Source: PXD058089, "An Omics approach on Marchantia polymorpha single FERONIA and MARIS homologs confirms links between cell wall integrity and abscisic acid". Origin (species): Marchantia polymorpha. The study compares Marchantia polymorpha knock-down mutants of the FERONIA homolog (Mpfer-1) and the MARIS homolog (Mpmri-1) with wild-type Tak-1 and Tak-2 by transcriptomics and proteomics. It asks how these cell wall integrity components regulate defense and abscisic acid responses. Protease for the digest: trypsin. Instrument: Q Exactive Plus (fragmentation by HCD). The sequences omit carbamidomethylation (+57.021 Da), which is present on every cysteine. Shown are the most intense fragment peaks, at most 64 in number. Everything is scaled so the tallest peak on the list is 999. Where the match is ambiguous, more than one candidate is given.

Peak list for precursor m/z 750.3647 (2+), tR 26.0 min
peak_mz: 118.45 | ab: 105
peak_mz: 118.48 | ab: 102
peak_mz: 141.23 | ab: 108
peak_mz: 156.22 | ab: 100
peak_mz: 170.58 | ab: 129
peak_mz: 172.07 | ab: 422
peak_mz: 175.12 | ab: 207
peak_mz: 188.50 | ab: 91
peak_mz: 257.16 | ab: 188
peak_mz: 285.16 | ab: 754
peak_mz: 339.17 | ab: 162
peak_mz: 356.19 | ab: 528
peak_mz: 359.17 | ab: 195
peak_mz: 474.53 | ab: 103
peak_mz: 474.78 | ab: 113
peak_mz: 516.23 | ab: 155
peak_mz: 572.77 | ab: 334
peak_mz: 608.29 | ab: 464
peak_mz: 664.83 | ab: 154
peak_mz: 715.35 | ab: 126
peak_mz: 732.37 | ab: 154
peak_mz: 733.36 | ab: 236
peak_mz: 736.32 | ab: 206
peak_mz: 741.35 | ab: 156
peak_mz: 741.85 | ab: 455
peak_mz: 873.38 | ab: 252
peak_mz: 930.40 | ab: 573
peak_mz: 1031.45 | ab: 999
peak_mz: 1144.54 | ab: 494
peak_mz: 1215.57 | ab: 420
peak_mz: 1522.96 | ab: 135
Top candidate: NGLALTGHNSSSGER
ID confidence: 99%
Theoretical neutral mass: 1498.7124 Da | Precursor mass error: +1.6 ppm | Matched intensity: 80% | Precursor neutral mass: 1498.715 Da
Peak annotations: 175.12 y1; 736.32 y7; 873.38 y8; 930.40 y9; 1031.45 y10; 516.23 y10++; 1144.54 y11; 572.77 y11++; 1215.57 y12; 608.29 y12++; 664.83 y13++; 172.07 b2; 285.16 b3; 356.19 b4; 339.17 b4-NH3; 257.16 a3; 741.35 precursor-H2O++; 741.85 precursor-NH3++